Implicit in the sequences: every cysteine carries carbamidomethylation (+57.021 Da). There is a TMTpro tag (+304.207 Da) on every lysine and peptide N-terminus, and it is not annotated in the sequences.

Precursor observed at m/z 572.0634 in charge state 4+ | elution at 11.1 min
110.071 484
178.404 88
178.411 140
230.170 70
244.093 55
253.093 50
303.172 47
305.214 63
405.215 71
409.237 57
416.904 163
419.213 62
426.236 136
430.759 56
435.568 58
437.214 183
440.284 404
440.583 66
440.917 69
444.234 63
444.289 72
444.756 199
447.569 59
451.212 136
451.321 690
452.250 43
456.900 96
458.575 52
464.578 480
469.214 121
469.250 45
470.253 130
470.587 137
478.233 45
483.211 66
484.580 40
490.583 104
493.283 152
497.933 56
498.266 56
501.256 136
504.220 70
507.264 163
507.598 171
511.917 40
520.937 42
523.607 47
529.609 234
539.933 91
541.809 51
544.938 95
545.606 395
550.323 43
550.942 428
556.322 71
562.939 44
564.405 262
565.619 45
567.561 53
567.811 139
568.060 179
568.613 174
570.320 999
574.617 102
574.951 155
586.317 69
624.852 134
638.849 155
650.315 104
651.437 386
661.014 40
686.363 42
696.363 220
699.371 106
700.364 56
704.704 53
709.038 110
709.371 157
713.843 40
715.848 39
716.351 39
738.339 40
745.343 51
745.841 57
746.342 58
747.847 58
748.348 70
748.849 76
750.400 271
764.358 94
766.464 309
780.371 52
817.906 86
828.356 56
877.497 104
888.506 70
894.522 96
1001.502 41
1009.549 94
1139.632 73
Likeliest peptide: RPMQAPPGHDQDSLK
Assignment confidence: 0.99
Chemical formula: C86[13C]14H163N25[15N]4O29S | Theoretical neutral mass: 2284.2243 Da | Precursor error: +0.1 ppm | Explained intensity: 53% | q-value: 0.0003 | Organism: Homo sapiens | Stretches of unproven order: R1-Q4
Ions assigned: 110.07 imm(H), 244.09 internal-DQ, 253.09 internal-HD, 305.21 whole tag, 409.24 b4++, 426.24 b9+++, 444.76 b5++, 451.32 y1, 464.58 b10+++, 493.28 b6++, 504.22 internal-PPGHD, 507.26 b11+++, 507.60 b11+++ isotope, 541.81 b7++, 545.61 b12+++, 564.41 y2, 567.56 prec-H2O++++, 567.81 prec-NH3++++, 568.06 prec-NH3++++ isotope, 570.32 b8++, 574.62 b13+++, 574.95 b13+++ isotope, 638.85 b9++, 651.44 y3, 696.36 b10++, 699.37 y10++, 766.46 y4, 817.91 b12++, 877.50 y5-NH3, 888.51 b5, 894.52 y5, 1009.55 y6, 1139.63 b8

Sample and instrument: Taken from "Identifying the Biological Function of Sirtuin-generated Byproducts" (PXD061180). Biological source: Homo sapiens. Peptides were generated by digestion with trypsin. MS2 spectra: HCD, acquired on Orbitrap Fusion Lumos.